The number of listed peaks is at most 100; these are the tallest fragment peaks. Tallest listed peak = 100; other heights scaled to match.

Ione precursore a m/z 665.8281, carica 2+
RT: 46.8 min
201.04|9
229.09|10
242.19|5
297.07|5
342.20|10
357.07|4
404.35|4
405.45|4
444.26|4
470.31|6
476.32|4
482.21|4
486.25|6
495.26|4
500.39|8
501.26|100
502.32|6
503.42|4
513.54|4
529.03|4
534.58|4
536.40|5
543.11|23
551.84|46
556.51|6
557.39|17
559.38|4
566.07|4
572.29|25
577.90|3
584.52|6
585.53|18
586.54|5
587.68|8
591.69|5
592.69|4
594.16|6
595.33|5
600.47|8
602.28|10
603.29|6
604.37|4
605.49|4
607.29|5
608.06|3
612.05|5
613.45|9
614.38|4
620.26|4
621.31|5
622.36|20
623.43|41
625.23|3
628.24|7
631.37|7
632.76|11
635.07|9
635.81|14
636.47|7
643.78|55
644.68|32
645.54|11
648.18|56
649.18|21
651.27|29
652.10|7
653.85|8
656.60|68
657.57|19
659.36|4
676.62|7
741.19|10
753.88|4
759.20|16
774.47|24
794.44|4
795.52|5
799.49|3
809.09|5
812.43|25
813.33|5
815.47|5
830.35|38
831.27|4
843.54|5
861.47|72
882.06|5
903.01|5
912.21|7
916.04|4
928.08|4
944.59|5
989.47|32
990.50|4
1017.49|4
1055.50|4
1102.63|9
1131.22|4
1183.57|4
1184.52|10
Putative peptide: DILQSDSAPQEK
How sure: confident
Not ruled out: -
Mods: none | Formula: C55H91N15O23 | Calculated monoisotopic mass: 1329.6412 Da | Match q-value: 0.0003 | Source protein: Protein phosphatase PrpC (prpC, O34779) | Position in protein: 208-219 | Species: Bacillus subtilis | Observed mass: 1329.642 Da
Ion assignments: y3 (404.35), y4 (501.26), y5 (572.29), y6 (659.36), y7 (774.47), y8 (861.47), y9 (989.47), y10 (1102.63), y10++ (551.84), b2 (229.09), b3 (342.20), b4 (470.31), b5 (557.39), b7 (759.20), b8 (830.35), b10 (1055.50), b11 (1184.52), b8-H2O (812.43), a2 (201.04), prec-H2O++ (656.60), y4 iso1 (502.32), b8 iso1 (831.27), y9 iso1 (990.50)

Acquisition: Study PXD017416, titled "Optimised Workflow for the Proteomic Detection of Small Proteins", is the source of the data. The sample was taken from Bacillus subtilis subsp. subtilis str. 168. Protease: trypsin. Fragmented using CID. Low-resolution MS/MS; allow 0.5 m/z on fragment masses.